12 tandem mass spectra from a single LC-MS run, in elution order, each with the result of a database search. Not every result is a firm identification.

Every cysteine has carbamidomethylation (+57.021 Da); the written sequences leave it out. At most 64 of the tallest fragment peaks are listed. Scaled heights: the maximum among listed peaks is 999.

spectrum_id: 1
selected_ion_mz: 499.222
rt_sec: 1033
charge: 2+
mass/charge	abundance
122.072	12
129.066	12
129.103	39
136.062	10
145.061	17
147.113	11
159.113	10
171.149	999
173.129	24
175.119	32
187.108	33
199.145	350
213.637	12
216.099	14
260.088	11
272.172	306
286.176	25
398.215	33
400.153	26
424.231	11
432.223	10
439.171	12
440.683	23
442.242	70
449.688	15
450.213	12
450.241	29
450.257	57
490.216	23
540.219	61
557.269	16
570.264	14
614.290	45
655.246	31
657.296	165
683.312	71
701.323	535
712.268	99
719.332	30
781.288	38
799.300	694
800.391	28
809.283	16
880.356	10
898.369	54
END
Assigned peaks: 145.061 [SG internal], 159.113 [VS-CO internal], 171.149 [a2], 175.119 [y1], 187.108 [VS internal], 199.145 [b2], 260.088 [SGD internal], 272.172 [y2], 286.176 [b3], 400.153 [y7²⁺], 439.171 [y3], 440.683 [y8-H2O²⁺], 442.242 [y4-H3PO4], 449.688 [y8²⁺], 490.216 [precursor-H2O²⁺], 540.219 [y4], 557.269 [y5-H3PO4], 614.290 [y6-H3PO4], 655.246 [y5], 701.323 [y7-H3PO4], 712.268 [y6], 781.288 [y7-H2O], 799.300 [y7], 800.391 [y8-H3PO4], 880.356 [y8-H2O], 898.369 [y8]
Potential peptides: {"VVSGDTS[+79.9663]PR": "firm, 98%"}
Chemical formula: C37H65N12O18P
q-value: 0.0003
Protein match: Microtubule-associated protein tau (MAPT, P10636)
Position in protein: 715-723
Measured neutral mass: 996.429 Da
Order not shown by the fragments: none

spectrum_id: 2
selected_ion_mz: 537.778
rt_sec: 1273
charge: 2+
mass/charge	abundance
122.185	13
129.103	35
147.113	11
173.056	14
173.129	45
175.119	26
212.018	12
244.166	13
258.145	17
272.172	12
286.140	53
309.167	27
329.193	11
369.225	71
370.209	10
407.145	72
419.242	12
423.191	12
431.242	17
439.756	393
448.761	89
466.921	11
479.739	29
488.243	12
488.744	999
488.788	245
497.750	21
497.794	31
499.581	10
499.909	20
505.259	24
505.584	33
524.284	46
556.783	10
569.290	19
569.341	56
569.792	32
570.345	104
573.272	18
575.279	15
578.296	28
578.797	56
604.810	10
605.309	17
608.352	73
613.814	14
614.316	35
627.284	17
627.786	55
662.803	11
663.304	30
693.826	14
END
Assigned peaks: 175.119 [y1], 272.172 [y2], 329.193 [b3], 369.225 [y3], 488.788 [precursor-H3PO4²⁺], 608.352 [b6-H3PO4]
Potential peptides: {"ATRPVT[+79.9663]PPR": "speculative, 35%", "VVS[+79.9663]RSPPPR": "speculative, 5%"}
More than one peptide fits the precursor and some of the fragments.
Measured neutral mass: 1073.541 Da

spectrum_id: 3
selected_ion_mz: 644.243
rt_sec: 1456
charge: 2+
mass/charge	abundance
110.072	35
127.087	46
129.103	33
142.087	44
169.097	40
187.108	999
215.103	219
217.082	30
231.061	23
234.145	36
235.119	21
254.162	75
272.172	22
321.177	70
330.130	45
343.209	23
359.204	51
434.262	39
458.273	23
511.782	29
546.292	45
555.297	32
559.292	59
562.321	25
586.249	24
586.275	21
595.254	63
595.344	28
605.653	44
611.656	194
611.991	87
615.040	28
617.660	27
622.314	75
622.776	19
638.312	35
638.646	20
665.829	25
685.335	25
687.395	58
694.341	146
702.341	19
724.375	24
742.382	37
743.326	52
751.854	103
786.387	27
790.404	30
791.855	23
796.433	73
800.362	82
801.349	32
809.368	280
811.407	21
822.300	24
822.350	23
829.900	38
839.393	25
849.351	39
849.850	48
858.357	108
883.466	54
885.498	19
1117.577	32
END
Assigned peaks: 217.082 [b2], 254.162 [y2-H2O], 272.172 [y2], 359.204 [y3], 458.273 [y4], 595.254 [precursor-H3PO4²⁺], 702.341 [y6]
Potential peptides: {"TDSS[+79.9663]DDEVSPR": "speculative, 35%", "TDS[+79.9663]SDDEVSPR": "speculative, 30%"}
The fragments leave the site open.
Measured neutral mass: 1286.471 Da

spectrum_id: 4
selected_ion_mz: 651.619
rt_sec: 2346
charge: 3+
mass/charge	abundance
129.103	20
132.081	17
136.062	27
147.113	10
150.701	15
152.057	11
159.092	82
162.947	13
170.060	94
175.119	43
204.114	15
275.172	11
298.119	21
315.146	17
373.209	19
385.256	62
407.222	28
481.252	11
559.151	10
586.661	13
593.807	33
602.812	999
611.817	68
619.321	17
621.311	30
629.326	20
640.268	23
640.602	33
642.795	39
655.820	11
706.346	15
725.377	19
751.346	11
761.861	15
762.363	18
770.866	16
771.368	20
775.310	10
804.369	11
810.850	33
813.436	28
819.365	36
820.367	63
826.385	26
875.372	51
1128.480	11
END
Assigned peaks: 129.103 [y1-H2O], 147.113 [y1], 159.092 [immonium W], 275.172 [y2], 298.119 [b2-NH3], 315.146 [b2], 621.311 [y11²⁺], 629.326 [y6], 655.820 [y12-H3PO4²⁺], 706.346 [y13-H3PO4²⁺], 770.866 [y14-H3PO4²⁺], 771.368 [y14-H3PO4²⁺ 13C], 810.850 [y14-H2O²⁺], 875.372 [y15-NH3²⁺]
Potential peptides: {"WQETS[+79.9663]PTREEPAGEQK": "good, 90%"}
Chemical formula: C79H122N23O33P
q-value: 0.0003
Protein match: Microtubule-associated protein 1A (MAP1A, P78559)
Position in protein: 1650-1665
Measured neutral mass: 1951.835 Da
Order not shown by the fragments: W1-Q2, E3-S5, P6-E10, P11-E14

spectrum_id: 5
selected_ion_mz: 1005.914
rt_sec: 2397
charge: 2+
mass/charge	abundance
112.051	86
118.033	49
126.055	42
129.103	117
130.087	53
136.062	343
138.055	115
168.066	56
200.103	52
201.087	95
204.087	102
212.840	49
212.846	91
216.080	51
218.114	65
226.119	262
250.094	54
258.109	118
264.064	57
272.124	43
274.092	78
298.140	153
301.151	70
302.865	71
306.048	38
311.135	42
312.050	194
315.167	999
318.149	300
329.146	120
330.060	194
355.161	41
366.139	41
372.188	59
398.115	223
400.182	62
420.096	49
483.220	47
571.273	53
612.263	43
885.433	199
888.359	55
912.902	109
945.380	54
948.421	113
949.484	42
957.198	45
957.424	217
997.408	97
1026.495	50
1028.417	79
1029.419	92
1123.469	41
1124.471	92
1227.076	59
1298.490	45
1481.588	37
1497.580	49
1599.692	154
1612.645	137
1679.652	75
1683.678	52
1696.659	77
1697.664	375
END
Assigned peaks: 200.103 [y2-H2O], 201.087 [b2], 218.114 [y2], 258.109 [b3], 298.140 [y3-NH3], 301.151 [a4], 311.135 [b4-H2O], 315.167 [y3], 329.146 [b4], 355.161 [EPQ internal], 372.188 [a5], 400.182 [b5], 483.220 [b6-H2O], 571.273 [PKESE internal], 612.263 [b7-H2O], 885.433 [y8], 888.359 [b9], 945.380 [b10], 997.408 [precursor-NH3²⁺], 1028.417 [b11-H3PO4], 1029.419 [b11-H3PO4 13C], 1123.469 [y10], 1696.659 [b16]
Potential peptides: {"AEGAATEEEGT[+79.9663]PKESEPQA": "firm, 98%"}
Chemical formula: C78H124N21O39P
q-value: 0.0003
Protein match: Brain acid soluble protein 1 (BASP1, P80723)
Position in protein: 26-44
Measured neutral mass: 2009.813 Da
Order not shown by the fragments: A1-E2, T6-E9, P12-E16, Q18-A19

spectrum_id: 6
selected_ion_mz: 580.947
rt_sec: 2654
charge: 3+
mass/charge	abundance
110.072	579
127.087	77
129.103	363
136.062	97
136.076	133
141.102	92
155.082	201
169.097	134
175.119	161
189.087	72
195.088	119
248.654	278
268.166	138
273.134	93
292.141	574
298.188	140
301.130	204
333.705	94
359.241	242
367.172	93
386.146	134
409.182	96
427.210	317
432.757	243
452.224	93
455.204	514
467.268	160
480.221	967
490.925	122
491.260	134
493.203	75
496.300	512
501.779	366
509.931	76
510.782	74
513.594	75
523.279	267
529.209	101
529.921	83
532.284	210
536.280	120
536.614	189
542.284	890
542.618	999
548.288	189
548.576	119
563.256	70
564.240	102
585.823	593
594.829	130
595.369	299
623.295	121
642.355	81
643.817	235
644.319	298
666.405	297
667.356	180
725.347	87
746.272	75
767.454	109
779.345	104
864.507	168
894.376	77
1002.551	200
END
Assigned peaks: 110.072 [immonium H], 127.087 [a2], 136.076 [immonium Y], 141.102 [PA-CO internal], 155.082 [b2], 169.097 [PA internal], 175.119 [y1], 195.088 [GH internal], 248.654 [y4²⁺], 273.134 [HY-CO internal], 292.141 [b3], 298.188 [y5²⁺], 301.130 [HY internal], 333.705 [y6²⁺], 359.241 [y3], 427.210 [a4], 432.757 [y8²⁺], 455.204 [b4], 467.268 [y9-H3PO4²⁺], 496.300 [y4], 510.782 [y10-H3PO4²⁺], 529.209 [b10-H2O²⁺], 548.288 [precursor-H3PO4³⁺], 594.829 [y12-H3PO4²⁺], 595.369 [y5], 623.295 [b6], 643.817 [y12²⁺], 644.319 [y12²⁺ 13C], 666.405 [y6], 725.347 [y13²⁺], 767.454 [y7], 779.345 [b8-H3PO4], 864.507 [y8]
Potential peptides: {"PGHYPASS[+79.9663]PTAVHAIR": "good, 90%", "PGHYPAS[+79.9663]SPTAVHAIR": "speculative, 10%"}
The fragments leave the site open.
Chemical formula: C74H114N23O24P
Protein match: Kinesin heavy chain isoform 5C (KIF5C, O60282)
Position in protein: 928-943
Measured neutral mass: 1739.819 Da
Order not shown by the fragments: P1-G2, P5-A6, S7-S8, A14-I15

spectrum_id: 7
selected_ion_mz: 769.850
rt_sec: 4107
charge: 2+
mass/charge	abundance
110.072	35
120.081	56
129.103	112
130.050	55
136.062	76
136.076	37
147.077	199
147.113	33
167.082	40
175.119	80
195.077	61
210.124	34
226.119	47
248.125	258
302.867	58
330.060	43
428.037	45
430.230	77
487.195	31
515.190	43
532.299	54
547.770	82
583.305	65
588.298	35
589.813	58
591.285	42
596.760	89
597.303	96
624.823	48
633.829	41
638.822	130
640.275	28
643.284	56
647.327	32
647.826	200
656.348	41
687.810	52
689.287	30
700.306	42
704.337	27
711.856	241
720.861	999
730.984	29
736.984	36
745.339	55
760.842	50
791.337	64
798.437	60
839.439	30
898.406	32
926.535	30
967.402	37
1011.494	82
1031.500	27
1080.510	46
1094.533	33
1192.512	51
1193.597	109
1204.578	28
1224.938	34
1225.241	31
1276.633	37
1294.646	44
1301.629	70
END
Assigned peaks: 110.072 [immonium H], 120.081 [immonium F], 130.050 [y1-NH3], 147.077 [y1], 248.125 [y2], 430.230 [y4-H3PO4], 487.195 [a4], 515.190 [b4], 532.299 [y10-H3PO4²⁺], 589.813 [y11-H3PO4²⁺], 597.303 [b11-H3PO4²⁺], 643.284 [b5], 647.327 [y12-H3PO4²⁺], 647.826 [b12-H3PO4²⁺], 687.810 [b12-H2O²⁺], 700.306 [b6], 720.861 [precursor-H3PO4²⁺], 760.842 [precursor-H2O²⁺], 798.437 [y8-H3PO4], 898.406 [b8], 926.535 [y9-H3PO4], 1011.494 [b9], 1080.510 [b10-H3PO4], 1193.597 [b11-H3PO4], 1294.646 [b12-H3PO4]
Potential peptides: {"FDDHKGPTIS[+79.9663]LTQ": "firm, 99%"}
Chemical formula: C64H100N17O25P
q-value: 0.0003
Protein match: V-type proton ATPase subunit S1 (ATP6AP1, Q15904)
Position in protein: 456-468
Measured neutral mass: 1537.685 Da
Order not shown by the fragments: F1-H4, P7-T8, S10-L11

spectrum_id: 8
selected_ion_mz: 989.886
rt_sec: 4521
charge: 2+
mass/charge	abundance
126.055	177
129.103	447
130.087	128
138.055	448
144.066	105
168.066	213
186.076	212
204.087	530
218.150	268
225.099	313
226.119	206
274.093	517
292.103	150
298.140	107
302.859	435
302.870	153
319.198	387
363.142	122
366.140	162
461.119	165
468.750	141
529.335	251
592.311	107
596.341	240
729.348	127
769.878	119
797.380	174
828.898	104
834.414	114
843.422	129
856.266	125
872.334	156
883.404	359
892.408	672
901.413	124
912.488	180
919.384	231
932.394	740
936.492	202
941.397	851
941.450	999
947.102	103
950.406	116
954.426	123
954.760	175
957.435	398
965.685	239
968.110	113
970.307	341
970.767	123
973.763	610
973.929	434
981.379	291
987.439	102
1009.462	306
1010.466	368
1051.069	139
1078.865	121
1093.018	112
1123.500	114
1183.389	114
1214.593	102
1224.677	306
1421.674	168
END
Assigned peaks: 129.103 [y1-H2O], 130.087 [y1-NH3], 218.150 [y2], 225.099 [b2], 319.198 [y3], 461.119 [b4-H3PO4], 529.335 [y5], 797.380 [y7], 856.266 [b7], 872.334 [b8-H3PO4], 970.307 [b8], 981.379 [precursor-NH3²⁺], 1009.462 [y9], 1010.466 [y9 13C], 1123.500 [y10]
Potential peptides: {"SHS[+79.9663]S[+79.9663]PSLNPDTS[+79.9663]PITAK": "tentative, 45%", "S[+79.9663]HSS[+79.9663]PSLNPDTS[+79.9663]PITAK": "speculative, 20%", "SHS[+79.9663]S[+79.9663]PSLNPDT[+79.9663]SPITAK": "speculative, 15%", "S[+79.9663]HSS[+79.9663]PSLNPDT[+79.9663]SPITAK": "speculative, 5%"}
The fragments leave the site open.
Protein match: PH and SEC7 domain-containing protein 3 (PSD3, Q9NYI0)
Position in protein: 1009-1025
Measured neutral mass: 1977.757 Da

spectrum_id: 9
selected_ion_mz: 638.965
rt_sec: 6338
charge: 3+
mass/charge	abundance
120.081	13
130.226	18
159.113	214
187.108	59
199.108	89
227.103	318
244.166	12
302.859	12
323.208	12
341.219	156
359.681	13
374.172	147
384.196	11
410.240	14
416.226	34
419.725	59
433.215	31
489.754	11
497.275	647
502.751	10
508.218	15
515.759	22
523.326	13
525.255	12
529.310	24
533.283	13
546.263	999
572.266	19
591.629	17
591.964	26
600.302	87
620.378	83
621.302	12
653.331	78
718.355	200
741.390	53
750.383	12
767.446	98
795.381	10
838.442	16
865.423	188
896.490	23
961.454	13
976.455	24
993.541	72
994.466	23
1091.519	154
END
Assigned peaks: 416.226 [y4], 419.725 [y8²⁺], 529.310 [y5], 741.390 [y7], 795.381 [b7], 838.442 [y8]
Potential peptides: {"SDLGHWVTT[+79.9663]PPDIPGSR": "tentative, 50%", "SDLGHWVT[+79.9663]TPPDIPGSR": "speculative, 35%"}
The fragments leave the site open.
Protein match: Mitochondrial outer membrane protein SLC25A46 (SLC25A46, Q96AG3)
Position in protein: 37-53
Measured neutral mass: 1913.873 Da

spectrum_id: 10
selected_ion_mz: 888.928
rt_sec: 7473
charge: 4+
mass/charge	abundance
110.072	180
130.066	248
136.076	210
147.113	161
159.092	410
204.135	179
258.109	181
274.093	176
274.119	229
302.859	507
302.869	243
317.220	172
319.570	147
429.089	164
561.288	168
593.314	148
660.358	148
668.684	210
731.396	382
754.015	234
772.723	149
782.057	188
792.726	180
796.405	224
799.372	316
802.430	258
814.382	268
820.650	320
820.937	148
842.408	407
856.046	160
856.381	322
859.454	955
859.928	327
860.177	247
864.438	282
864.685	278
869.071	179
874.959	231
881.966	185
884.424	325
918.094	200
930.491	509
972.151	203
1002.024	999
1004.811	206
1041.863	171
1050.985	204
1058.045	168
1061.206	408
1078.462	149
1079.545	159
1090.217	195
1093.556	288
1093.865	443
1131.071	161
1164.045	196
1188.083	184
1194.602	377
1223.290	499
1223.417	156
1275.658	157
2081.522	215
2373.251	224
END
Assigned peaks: 110.072 [immonium H], 136.076 [immonium Y], 147.113 [y1], 159.092 [immonium W], 204.135 [y2], 258.109 [QE internal], 274.119 [b2], 317.220 [y3], 561.288 [y5], 593.314 [y17³⁺], 660.358 [y6], 731.396 [y7], 802.430 [y8], 820.937 [y16²⁺], 859.454 [y9], 884.424 [precursor-NH3⁴⁺], 930.491 [y10], 1002.024 [y19²⁺], 1078.462 [b9], 1079.545 [b10-H3PO4], 1093.556 [y11], 1188.083 [y22²⁺], 1194.602 [y12], 1275.658 [y13-H2O]
Potential peptides: {"WSGPLS[+79.9663]LQEVDEQPQHPLHVTYAGAAVDELGK at M+1": "good, 90%", "WS[+79.9663]GPLSLQEVDEQPQHPLHVTYAGAAVDELGK at M+1": "speculative, 5%"}
The fragments leave the site open.
Chemical formula: C155H236N41O53P
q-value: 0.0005
Protein match: Phosphatidylethanolamine-binding protein 1 (PEBP1, P30086)
Position in protein: 8-39
Measured neutral mass: 3551.683 Da (M+1 peak)
Order not shown by the fragments: W1-S2, G3-E9, D11-Q13, P14-Q15, P17-V20, D28-E29

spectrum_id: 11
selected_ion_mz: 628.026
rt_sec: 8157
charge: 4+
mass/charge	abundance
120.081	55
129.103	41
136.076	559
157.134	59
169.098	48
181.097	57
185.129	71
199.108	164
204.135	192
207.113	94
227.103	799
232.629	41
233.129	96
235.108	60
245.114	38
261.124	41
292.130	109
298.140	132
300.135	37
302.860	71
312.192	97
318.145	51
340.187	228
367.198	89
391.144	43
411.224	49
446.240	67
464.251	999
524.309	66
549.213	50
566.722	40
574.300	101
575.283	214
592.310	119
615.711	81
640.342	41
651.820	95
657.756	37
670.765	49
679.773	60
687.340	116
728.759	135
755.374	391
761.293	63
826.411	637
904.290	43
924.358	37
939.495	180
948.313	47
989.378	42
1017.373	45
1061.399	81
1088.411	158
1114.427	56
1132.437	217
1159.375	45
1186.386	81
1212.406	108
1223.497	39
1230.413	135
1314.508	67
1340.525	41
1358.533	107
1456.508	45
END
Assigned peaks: none
Potential peptides: no confident match
Measured neutral mass: 2508.075 Da

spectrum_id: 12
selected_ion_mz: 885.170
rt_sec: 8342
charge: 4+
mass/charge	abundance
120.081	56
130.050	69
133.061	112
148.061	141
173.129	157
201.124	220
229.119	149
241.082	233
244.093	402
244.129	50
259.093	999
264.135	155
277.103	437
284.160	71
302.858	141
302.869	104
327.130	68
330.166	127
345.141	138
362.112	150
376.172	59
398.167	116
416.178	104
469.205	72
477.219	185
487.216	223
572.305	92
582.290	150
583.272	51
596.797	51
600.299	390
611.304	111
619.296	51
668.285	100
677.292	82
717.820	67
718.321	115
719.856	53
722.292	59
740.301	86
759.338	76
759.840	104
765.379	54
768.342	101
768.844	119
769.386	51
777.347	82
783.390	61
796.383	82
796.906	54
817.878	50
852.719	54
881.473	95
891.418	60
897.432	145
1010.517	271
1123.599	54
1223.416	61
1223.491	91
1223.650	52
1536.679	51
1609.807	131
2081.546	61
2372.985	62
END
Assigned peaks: 130.050 [y1-H2O], 148.061 [y1], 173.129 [TV-CO internal], 201.124 [TV internal], 229.119 [VE internal], 244.093 [b2], 244.129 [TAA internal], 259.093 [y2-H2O], 277.103 [y2], 327.130 [b3-H2O], 330.166 [TVE internal], 345.141 [b3], 362.112 [PPS[+79.9663] internal], 376.172 [y3], 398.167 [b4-H2O], 416.178 [b4], 469.205 [b5-H2O], 477.219 [y4], 487.216 [b5], 572.305 [a6], 582.290 [b6-H2O], 583.272 [b6-NH3], 600.299 [b6], 611.304 [PLAAEE internal], 881.473 [b9], 1609.807 [b16]
Potential peptides: {"DQTAALPLAAEETANLPPS[+79.9663]PPPSPASEQTVTVEE": "speculative, 30%", "DQTAALPLAAEETANLPPSPPPS[+79.9663]PASEQTVTVEE": "speculative, 25%", "DQTAALPLAAEETANLPPSPPPSPASEQT[+79.9663]VTVEE": "speculative, 20%", "DQTAALPLAAEETANLPPSPPPSPAS[+79.9663]EQTVTVEE": "speculative, 10%"}
The fragments leave the site open.
Protein match: Microtubule-associated protein 2 (MAP2, P11137)
Position in protein: 118-151
Measured neutral mass: 3536.651 Da

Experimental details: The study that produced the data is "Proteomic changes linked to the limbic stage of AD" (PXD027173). The biological source of the sample is Homo sapiens. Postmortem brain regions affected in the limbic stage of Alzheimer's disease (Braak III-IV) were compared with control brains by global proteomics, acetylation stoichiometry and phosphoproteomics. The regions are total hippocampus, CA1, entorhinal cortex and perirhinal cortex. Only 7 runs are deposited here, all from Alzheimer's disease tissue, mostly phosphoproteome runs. The sample: material: brain tissue, entorhinal cortex; clinical group: Alzheimer's disease (Braak stage III-IV); extract: Fe(III)-IMAC phosphopeptide enrichment. Proteins were digested with trypsin. Spectra were acquired by HCD fragmentation; the instrument was Q Exactive HF.